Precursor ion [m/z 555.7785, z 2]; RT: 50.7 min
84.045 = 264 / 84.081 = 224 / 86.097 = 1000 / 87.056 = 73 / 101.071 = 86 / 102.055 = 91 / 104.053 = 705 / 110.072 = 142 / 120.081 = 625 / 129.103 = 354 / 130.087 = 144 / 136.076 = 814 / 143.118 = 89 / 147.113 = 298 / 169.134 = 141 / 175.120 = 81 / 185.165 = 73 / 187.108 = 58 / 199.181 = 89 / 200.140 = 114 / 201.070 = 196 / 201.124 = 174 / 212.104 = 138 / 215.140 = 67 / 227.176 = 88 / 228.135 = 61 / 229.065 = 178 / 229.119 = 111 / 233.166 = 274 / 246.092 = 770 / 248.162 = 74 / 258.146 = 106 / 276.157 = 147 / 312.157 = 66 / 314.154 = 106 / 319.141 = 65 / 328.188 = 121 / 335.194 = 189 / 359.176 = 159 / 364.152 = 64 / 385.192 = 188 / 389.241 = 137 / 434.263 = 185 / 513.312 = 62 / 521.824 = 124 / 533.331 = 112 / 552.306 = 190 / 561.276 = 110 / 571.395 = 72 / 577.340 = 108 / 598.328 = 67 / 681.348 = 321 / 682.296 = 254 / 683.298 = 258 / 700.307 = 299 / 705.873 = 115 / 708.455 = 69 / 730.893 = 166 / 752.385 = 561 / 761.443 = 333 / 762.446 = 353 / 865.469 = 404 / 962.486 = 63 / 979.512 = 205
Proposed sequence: MNLAEYLEK - 0.99
Formula: C49H79N11O16S
Theoretical neutral mass: 1109.5427 Da
Error: -0.2 ppm
Matched intensity: 56%
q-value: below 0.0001
Measured neutral mass: 1109.542 Da
Residues whose order the peaks leave open: none
What each peak is:
- immonium E-18, 84.045
- immonium K-17, 84.081
- immonium L/I, 86.097
- immonium N, 87.056
- immonium E, 102.055
- immonium M, 104.053
- y1-18, 129.103
- y1-17, 130.087
- immonium Y, 136.076
- y1, 147.113
- internal NL-28, 200.140
- internal NL, 228.135
- b2-17, 229.065
- b2, 246.092
- y2-18, 258.146
- y2, 276.157
- b3, 359.176
- internal AEY, 364.152
- y3, 389.241
- y4, 552.306
- y5, 681.348
- y6, 752.385
- y7, 865.469
- y8-17, 962.486
- y8, 979.512

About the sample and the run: Enzyme used for proteolysis: trypsin. These are HCD spectra acquired on Orbitrap Fusion Lumos.